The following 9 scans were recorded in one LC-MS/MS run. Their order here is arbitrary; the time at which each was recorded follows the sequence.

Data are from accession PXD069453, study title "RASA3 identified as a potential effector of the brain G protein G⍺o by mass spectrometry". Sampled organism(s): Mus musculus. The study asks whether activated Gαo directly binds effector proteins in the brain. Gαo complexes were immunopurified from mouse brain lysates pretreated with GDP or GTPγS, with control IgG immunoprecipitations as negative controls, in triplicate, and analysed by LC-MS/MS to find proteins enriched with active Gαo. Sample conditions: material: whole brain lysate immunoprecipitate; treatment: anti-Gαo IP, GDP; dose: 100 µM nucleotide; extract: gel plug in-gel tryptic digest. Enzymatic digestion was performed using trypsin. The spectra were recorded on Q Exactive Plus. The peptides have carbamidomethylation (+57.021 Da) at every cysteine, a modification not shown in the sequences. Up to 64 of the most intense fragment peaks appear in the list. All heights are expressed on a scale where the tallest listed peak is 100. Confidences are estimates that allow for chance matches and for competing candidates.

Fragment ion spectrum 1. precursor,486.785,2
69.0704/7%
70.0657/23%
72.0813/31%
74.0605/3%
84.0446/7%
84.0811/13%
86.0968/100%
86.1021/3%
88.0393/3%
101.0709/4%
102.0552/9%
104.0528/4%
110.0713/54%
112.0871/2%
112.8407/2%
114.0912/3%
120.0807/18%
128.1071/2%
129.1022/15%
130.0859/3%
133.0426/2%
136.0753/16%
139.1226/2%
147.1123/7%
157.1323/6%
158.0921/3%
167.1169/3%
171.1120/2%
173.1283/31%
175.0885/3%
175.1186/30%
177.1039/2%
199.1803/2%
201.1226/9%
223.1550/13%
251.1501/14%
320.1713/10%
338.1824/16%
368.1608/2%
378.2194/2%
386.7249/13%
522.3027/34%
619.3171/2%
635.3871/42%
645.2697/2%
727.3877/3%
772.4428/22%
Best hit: SIHLSFLR - 98%
Peak labels:
immonium L/I	86.0968
immonium H	110.0713
immonium R-17	112.0871
immonium F	120.0807
y1-17	158.0921
a2	173.1283
y1	175.1186
b2	201.1226
internal IH-28	223.1550
internal IH	251.1501
b3-18	320.1713
b3	338.1824
y6(2+)	386.7249
y4	522.3027
y5	635.3871
y6	772.4428
RT (min): 104.6

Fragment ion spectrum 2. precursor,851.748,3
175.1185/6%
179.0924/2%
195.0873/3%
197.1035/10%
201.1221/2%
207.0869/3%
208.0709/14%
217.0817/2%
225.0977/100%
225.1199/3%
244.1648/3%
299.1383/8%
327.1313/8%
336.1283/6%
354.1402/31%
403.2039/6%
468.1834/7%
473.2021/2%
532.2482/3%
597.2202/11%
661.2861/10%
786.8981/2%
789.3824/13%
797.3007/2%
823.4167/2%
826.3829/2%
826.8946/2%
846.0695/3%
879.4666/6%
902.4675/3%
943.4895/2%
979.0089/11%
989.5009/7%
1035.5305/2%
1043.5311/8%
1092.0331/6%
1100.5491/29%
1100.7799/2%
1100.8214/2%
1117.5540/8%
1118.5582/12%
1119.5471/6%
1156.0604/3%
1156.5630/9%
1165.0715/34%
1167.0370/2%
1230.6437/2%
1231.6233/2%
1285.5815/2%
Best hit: SHENEAEALRGEIQSLKEENNR - 99%
Peak labels:
y1	175.1185
a2	197.1035
internal SL	201.1221
b2-18	207.0869
b2	225.0977
b3-18	336.1283
b3	354.1402
y3	403.2039
b4	468.1834
y4	532.2482
b5	597.2202
y5	661.2861
y13(2+)	786.8981
y6	789.3824
b7	797.3007
b15(2+)	826.3829
p-17(3+)	846.0695
y7	902.4675
y16(2+)	943.4895
y17(2+)	979.0089
y8	989.5009
y18(2+)	1043.5311
y19-17(2+)	1092.0331
y19(2+)	1100.5491
y9	1117.5540
y20-18(2+)	1156.0604
y20-17(2+)	1156.5630
y20(2+)	1165.0715
y10	1230.6437
RT (min): 93.8

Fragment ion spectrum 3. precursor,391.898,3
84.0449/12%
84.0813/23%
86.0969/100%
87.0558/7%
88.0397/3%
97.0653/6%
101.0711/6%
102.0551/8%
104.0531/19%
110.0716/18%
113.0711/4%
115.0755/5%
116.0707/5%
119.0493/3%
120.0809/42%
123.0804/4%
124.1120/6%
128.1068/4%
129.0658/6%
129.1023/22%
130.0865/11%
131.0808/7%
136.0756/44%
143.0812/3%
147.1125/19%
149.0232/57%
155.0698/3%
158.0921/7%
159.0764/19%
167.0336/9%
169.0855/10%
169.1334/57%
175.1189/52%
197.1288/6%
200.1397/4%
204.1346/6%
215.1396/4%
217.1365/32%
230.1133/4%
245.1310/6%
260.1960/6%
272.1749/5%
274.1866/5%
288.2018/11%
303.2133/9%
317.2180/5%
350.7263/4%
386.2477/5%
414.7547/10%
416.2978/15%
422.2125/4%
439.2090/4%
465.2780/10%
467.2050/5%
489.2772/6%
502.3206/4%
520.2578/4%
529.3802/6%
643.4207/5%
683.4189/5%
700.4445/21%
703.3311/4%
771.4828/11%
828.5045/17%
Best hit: LMTGAGNILKR - 99%
Peak labels:
immonium K-17	84.0813
immonium L/I	86.0969
immonium N	87.0558
immonium M	104.0531
y1-17	158.0921
y1	175.1189
y3-17(2+)	200.1397
a2	217.1365
internal TGA	230.1133
b2	245.1310
y2	303.2133
y6(2+)	350.7263
y7(2+)	386.2477
y8(2+)	414.7547
y3	416.2978
y9(2+)	465.2780
y4	529.3802
y5	643.4207
y6-17	683.4189
y6	700.4445
y7	771.4828
y8	828.5045
RT (min): 72.8

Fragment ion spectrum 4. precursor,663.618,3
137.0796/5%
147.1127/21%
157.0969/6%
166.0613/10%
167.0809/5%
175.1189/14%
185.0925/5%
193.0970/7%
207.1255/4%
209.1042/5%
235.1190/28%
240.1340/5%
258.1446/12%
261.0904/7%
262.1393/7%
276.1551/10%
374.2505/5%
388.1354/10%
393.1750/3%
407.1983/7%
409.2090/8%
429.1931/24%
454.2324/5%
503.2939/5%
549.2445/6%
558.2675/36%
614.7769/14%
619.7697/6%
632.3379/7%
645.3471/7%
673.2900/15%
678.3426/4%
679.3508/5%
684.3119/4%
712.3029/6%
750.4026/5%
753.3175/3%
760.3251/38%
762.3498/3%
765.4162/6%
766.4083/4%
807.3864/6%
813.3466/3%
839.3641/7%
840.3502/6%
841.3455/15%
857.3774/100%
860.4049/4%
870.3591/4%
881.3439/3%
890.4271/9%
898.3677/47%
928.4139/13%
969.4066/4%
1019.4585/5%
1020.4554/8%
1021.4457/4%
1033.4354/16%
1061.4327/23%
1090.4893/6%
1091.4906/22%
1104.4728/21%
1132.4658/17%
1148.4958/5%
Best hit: YRDNYEGYAPSDGYYR - 99%
Peak labels:
internal PS-28	157.0969
internal PS-18	167.0809
y1	175.1189
internal PS	185.0925
a3	407.1983
y7(2+)	429.1931
b4	549.2445
y4	558.2675
y5	673.2900
a5	684.3119
b5	712.3029
y6	760.3251
a6	813.3466
y7-18	839.3641
y7-17	840.3502
b6	841.3455
y7	857.3774
b7-17	881.3439
b7	898.3677
y8	928.4139
a8	1033.4354
b8	1061.4327
a9	1104.4728
b9	1132.4658
y10	1148.4958
RT (min): 75.5

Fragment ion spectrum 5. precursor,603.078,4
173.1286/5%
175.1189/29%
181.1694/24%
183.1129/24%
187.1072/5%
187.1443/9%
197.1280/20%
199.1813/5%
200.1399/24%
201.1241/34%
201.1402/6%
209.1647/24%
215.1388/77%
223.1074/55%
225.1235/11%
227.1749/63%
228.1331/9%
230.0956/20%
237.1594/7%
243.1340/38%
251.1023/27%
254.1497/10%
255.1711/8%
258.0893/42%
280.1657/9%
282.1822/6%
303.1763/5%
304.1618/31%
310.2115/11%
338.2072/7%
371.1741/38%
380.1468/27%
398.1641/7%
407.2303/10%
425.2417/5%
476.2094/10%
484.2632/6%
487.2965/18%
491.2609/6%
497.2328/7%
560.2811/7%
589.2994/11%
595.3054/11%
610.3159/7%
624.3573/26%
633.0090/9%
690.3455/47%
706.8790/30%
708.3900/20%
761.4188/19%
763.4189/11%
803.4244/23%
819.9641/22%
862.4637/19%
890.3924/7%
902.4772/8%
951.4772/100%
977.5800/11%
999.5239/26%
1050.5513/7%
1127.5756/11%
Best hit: ELISAPCLISVVQHTHHAIQR - 99%
Peak labels:
y1	175.1189
a2	215.1388
b2-18	225.1235
b2	243.1340
y2	303.1763
b3-18	338.2072
internal PCL	371.1741
b4-18	425.2417
y4	487.2965
y8-18(2+)	491.2609
y5	624.3573
y12(2+)	706.8790
y6	761.4188
y13(2+)	763.4189
y14(2+)	819.9641
y7	862.4637
y8	999.5239
y9	1127.5756
RT (min): 127.1

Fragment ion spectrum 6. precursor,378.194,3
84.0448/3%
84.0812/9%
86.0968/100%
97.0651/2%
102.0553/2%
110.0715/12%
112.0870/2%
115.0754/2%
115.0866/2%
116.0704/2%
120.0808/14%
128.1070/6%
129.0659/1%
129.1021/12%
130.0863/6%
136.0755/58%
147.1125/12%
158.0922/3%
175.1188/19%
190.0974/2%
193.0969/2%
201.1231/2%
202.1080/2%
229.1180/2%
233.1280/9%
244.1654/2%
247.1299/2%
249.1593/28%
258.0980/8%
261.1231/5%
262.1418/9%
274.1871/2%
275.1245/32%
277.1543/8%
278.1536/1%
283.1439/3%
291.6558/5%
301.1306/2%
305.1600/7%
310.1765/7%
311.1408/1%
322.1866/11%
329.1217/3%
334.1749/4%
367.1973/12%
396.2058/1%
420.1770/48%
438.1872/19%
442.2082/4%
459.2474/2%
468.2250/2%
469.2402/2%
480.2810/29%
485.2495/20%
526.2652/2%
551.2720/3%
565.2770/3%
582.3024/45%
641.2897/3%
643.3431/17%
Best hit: HHYIPYFR - 99%
Peak labels:
immonium L/I	86.0968
immonium H	110.0715
immonium R-17	112.0870
immonium F	120.0808
immonium Y	136.0755
y1-17	158.0922
y1	175.1188
internal PY-28	233.1280
a2	247.1299
internal YI-28	249.1593
internal PY	261.1231
b2	275.1245
internal YI	277.1543
y4-17(2+)	283.1439
y4(2+)	291.6558
internal HY	301.1306
y2-17	305.1600
internal YF	311.1408
y2	322.1866
b3-18	420.1770
b3	438.1872
y3-17	468.2250
y3	485.2495
b4	551.2720
y4-17	565.2770
y4	582.3024
RT (min): 73.2

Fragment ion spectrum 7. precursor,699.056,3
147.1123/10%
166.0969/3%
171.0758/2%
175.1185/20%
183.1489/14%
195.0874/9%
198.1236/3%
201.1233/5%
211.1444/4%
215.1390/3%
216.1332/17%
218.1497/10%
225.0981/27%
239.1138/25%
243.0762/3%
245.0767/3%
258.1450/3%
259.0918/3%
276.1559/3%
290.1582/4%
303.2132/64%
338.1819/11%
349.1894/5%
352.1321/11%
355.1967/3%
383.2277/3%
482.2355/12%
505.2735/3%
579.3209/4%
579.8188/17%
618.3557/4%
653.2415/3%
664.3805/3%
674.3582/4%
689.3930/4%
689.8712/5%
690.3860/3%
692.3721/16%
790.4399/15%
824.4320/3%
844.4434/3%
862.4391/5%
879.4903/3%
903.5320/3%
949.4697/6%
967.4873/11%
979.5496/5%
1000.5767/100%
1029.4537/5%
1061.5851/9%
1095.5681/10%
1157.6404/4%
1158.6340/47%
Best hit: HSISGPISTSKPLTALSDKR - 99%
Peak labels:
y1	175.1185
internal PI-28	183.1489
internal SK-18	198.1236
internal SI	201.1233
internal PI	211.1444
internal LT	215.1390
internal SK	216.1332
b2	225.0981
internal ISG	258.1450
y2	303.2132
b3	338.1819
internal ISGP	355.1967
internal PLTA	383.2277
b5	482.2355
y4	505.2735
y5	618.3557
a7	664.3805
b7-18	674.3582
y6	689.3930
b7	692.3721
y7	790.4399
b9-18	862.4391
y17(2+)	879.4903
y8	903.5320
b10-18	949.4697
b10	967.4873
y19(2+)	979.5496
y9	1000.5767
b11	1095.5681
RT (min): 76.9

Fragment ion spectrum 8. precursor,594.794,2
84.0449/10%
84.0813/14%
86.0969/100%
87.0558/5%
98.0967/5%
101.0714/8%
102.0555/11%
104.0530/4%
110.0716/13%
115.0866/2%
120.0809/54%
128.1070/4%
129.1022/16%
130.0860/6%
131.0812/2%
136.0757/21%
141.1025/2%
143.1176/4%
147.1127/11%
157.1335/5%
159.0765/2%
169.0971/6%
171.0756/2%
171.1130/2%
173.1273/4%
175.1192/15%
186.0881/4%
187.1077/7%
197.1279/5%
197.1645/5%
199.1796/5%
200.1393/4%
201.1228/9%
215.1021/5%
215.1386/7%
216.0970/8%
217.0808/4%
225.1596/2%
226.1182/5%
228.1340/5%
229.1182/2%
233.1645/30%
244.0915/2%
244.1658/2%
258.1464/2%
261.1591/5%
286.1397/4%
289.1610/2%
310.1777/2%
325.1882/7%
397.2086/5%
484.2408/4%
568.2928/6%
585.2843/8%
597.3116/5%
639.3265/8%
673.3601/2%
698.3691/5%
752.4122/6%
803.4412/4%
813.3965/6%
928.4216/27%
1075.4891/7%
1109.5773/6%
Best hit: LFDDLTSSYK - 99%
Peak labels:
immonium K-17	84.0813
immonium L/I	86.0969
immonium F	120.0809
y1-18	129.1022
y1-17	130.0860
immonium Y	136.0757
y1	147.1127
internal LT-18	197.1279
internal DL-28	201.1228
internal LT	215.1386
internal DL	229.1182
a2	233.1645
b2	261.1591
y2	310.1777
y3	397.2086
y4	484.2408
y5	585.2843
y6	698.3691
y7	813.3965
y8	928.4216
y9	1075.4891
RT (min): 100.9

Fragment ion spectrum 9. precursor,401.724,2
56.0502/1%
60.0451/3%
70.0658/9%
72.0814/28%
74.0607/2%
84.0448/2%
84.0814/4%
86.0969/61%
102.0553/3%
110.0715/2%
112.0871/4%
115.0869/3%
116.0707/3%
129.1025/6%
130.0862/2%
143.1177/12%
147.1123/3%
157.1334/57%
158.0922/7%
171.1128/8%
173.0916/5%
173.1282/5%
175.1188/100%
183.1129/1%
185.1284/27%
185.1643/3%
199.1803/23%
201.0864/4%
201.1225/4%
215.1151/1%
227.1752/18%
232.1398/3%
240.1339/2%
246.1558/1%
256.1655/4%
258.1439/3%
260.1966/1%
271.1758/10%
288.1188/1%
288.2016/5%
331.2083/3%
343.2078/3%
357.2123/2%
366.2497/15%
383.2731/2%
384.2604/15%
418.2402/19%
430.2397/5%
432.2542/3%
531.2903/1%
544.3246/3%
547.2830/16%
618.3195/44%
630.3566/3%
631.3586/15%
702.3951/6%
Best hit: ALAESVGR - 99%
Peak labels:
immonium S	60.0451
immonium V	72.0814
immonium E-18	84.0448
immonium L/I	86.0969
immonium E	102.0553
immonium R-17	112.0871
a2	157.1334
y1-17	158.0922
internal AE-28	173.0916
y1	175.1188
b2	185.1284
internal AE	201.0864
y2-17	215.1151
y2	232.1398
b3	256.1655
internal AES	288.1188
y3	331.2083
y4	418.2402
y5	547.2830
y6	618.3195
RT (min): 39.5